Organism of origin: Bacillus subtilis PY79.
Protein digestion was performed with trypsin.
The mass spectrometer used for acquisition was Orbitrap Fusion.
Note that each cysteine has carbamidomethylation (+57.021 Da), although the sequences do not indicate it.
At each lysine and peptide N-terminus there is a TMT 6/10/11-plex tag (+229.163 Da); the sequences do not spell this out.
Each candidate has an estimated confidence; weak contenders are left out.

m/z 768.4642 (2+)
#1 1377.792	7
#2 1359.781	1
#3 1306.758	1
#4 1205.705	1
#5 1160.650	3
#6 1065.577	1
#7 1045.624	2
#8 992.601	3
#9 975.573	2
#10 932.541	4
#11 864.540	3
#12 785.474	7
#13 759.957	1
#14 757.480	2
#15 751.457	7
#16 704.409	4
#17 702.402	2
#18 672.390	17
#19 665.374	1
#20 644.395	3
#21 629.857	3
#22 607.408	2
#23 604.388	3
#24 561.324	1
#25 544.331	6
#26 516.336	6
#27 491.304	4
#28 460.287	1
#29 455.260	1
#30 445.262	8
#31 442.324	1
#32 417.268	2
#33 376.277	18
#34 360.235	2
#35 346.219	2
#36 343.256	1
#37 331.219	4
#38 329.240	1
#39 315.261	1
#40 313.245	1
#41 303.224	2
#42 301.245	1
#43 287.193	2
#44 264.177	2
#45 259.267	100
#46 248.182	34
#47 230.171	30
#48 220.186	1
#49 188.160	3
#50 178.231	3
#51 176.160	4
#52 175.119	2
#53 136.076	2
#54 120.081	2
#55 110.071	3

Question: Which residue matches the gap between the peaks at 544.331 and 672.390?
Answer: Subtraction gives 128.059, which matches the residue mass of glutamine (Q) (128.059).

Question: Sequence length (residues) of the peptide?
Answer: Residues: 9.

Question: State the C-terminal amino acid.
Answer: Lysine [K].

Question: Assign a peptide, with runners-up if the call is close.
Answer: TNVQIFLDK
Probability correct: 0.99
Other possibilities: none close

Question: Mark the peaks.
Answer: 376.277 [y1] | 491.304 [y2] | 604.388 [y3] | 751.457 [y4] | 864.540 [y5] | 992.601 [y6] | 1205.705 [y8] | 331.219 [b1] | 445.262 [b2] | 544.331 [b3] | 672.390 [b4] | 785.474 [b5] | 932.541 [b6] | 1045.624 [b7] | 1160.650 [b8] | 975.573 [y6-NH3] | 303.224 [a1] | 417.268 [a2] | 516.336 [a3] | 644.395 [a4] | 757.480 [a5] | 759.957 [p-NH3²⁺] | 455.260 [NVQI internal] | 120.081 [imm. F] | 230.171 [cleaved tag]

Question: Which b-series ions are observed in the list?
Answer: b1, b2, b3, b4, b5, b6, b7 and b8.